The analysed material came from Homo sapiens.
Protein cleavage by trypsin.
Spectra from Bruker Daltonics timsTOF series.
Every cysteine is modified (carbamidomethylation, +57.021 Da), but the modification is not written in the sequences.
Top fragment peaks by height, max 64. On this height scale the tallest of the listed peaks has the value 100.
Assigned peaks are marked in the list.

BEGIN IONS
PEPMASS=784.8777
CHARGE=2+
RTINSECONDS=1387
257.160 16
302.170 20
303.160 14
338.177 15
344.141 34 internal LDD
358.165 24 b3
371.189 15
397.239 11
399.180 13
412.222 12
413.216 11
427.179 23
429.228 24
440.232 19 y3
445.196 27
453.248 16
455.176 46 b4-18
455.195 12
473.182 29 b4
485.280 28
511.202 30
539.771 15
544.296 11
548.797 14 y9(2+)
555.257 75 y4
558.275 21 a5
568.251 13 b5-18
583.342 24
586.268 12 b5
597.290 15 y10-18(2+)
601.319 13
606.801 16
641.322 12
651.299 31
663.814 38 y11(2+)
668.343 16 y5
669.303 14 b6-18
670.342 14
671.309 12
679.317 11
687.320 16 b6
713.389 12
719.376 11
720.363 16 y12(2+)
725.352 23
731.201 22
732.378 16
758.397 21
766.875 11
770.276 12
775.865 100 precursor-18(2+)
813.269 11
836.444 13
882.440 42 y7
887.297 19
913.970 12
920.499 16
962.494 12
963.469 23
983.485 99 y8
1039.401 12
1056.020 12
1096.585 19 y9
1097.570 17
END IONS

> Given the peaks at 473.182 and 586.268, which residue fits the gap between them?
Peak-to-peak difference 113.086; matches leucine or isoleucine (L/I), residue mass 113.084.

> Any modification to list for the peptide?
Modifications to report: none.

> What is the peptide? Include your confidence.
ELDDLTVDLDHQR (near certain, 99%)

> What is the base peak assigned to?
The ion observed at m/z 775.865 is precursor-18(2+). It represents the whole peptide after loss of water.

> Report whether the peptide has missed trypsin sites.
It has none.

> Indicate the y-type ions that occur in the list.
y3, y4, y5, y7, y8, y9, y11 and y12.